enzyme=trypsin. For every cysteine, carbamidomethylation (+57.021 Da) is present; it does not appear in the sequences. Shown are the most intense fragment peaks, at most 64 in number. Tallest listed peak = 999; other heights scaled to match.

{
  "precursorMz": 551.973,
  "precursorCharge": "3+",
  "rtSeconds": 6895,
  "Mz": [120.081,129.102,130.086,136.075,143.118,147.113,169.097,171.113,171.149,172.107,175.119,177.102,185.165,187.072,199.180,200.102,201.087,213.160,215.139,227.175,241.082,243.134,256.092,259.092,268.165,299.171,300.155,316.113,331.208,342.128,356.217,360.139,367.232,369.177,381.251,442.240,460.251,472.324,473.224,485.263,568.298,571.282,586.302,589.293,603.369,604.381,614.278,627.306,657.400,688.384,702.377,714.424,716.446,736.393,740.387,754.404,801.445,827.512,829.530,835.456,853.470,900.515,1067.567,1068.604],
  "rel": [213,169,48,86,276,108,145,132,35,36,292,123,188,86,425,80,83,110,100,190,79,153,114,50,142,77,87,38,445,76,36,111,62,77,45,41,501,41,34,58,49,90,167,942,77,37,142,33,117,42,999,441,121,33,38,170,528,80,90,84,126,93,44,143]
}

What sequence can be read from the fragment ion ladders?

The uncharged mass of the precursor at m/z 551.973 (3+) is 1652.897 Da.

With water plus a proton (19.018) as the starting point, the y ladder from the C-terminus reads:
y1 175.119: +156.101 = R
y ion 331.208: +156.089 = a gap consistent with R, or G + V
y ion 460.251: +129.043 = E
y ion 589.293: +129.042 = E
y ion 702.377: +113.084 = L/I
y ion 801.445: +99.068 = V
y ion 900.515: +99.070 = V
y ion 1068.604: +168.089 = a gap consistent with A + P
Mass difference, last y ion to MH+: 585.30 = a gap of unknown composition

The b ions, taken from the N-terminus, build up from a proton (1.007):
b2 227.175: +226.168 = possibly L/I + L/I
b3 356.217: +129.042 = E
b4 485.263: +129.046 = E
b5 586.302: +101.039 = T
b7 754.404: +168.102 = a gap consistent with A + P
b8 853.470: +99.066 = V

These steps get as far as (226.168 Da)EET(168.102 Da)VVLEE(156.089 Da)R, leaving the gaps open. Mass does not tell L from I, so L stands for either.

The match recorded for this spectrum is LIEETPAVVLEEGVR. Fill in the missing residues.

Gap 226.168 -> LI (226.168)
Gap 168.102 -> PA (168.090)
Gap 156.089 -> GV (156.090)
Peptide mass: 1652.899 Da (calculated).

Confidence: near certain, 99%
Fragment assignments: int AV-CO 143.118 | int PA 169.097 | int AV 171.113 | y(1) 175.119 | int VL-CO 185.165 | int EG 187.072 | a(2) 199.180 | int VL 213.160 | int IE-CO 215.139 | b(2) 227.175 | int EE-H2O 241.082 | int IE 243.134 | int EE 259.092 | int PAV 268.165 | int EEG 316.113 | y(3) 331.208 | int EET-H2O 342.128 | b(3) 356.217 | int EET 360.139 | int PAVV 367.232 | y(4)-H2O 442.240 | y(4) 460.251 | int IEET 473.224 | b(4) 485.263 | b(5)-H2O 568.298 | y(5)-H2O 571.282 | b(5) 586.302 | y(5) 589.293 | y(6) 702.377 | b(7)-H2O 736.393 | b(7) 754.404 | y(7) 801.445 | b(8)-H2O 835.456 | b(8) 853.470 | y(8) 900.515 | y(10) 1068.604